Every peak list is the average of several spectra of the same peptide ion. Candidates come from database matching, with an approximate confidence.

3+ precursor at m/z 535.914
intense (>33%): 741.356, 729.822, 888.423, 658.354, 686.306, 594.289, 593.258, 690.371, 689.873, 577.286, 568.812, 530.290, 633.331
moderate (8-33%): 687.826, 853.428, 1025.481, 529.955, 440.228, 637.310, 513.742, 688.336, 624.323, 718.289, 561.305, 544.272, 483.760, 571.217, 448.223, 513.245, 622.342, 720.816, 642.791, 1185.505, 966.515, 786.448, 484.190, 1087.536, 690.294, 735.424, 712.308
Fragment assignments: 484.190 internal SVC(cam)H | 513.245 y(8)(2+) | 513.742 y(8)(2+)+i | 593.258 y(9)(2+) | 594.289 y(5) | 642.791 y(10)(2+) | 686.306 y(11)(2+) | 690.294 a(6) | 718.289 b(6) | 720.816 y(12)-18(2+) | 729.822 y(12)(2+) | 741.356 y(6) | 888.423 y(7) | 1025.481 y(8) | 1185.505 y(9)
Suggested sequence: FSSVC(cam)HFFGYQAR
Certainty: confident, 99%
Elemental formula: C74H100N20O19S; Calculated mass: 1604.7194 Da; Share of listed intensity explained: 48%; Stretches of unproven order: G9-R13

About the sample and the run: Derived from Zea mays. Peptides were fragmented with CID.